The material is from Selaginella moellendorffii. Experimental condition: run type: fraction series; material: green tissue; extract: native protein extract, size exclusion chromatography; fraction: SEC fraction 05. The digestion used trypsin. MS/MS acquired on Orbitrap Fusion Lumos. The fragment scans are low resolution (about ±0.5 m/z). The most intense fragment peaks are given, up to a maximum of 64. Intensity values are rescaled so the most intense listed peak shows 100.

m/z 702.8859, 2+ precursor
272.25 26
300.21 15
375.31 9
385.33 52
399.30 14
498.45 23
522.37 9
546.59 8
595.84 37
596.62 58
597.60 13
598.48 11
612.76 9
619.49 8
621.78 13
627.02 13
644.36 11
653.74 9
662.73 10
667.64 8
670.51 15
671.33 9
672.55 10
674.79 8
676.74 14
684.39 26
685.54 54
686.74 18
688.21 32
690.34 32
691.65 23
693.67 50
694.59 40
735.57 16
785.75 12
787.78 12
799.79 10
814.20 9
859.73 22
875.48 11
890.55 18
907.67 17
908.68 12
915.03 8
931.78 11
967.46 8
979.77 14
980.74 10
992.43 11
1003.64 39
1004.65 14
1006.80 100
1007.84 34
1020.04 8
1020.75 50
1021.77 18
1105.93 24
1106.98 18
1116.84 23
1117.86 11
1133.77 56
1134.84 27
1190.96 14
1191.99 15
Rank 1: NNAVFDFVLLPR (prob. 99%)
Elemental formula: C66H101N17O17; Precursor error: +0.8 ppm; Matched intensity: 51%; Cleavages seen: 6 of 11; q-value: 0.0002; Measured neutral mass: 1403.757 Da; Order not shown by the fragments: N1-A3, D6-V8, P11-R12
Identified fragments:
272.25,y_2 or a_3
300.21,b_3
385.33,y_3
399.30,b_4
498.45,y_4
546.59,b_5
644.36,b_6-17
693.67,p-18^2
859.73,y_7
890.55,b_8-17
907.67,b_8
908.68,b_8 isotope
1003.64,b_9-17
1004.65,b_9-17 isotope
1006.80,y_8
1007.84,y_8 isotope
1020.75,b_9
1021.77,b_9 isotope
1105.93,y_9
1106.98,y_9 isotope
1116.84,b_10-17
1117.86,b_10-17 isotope
1133.77,b_10
1134.84,b_10 isotope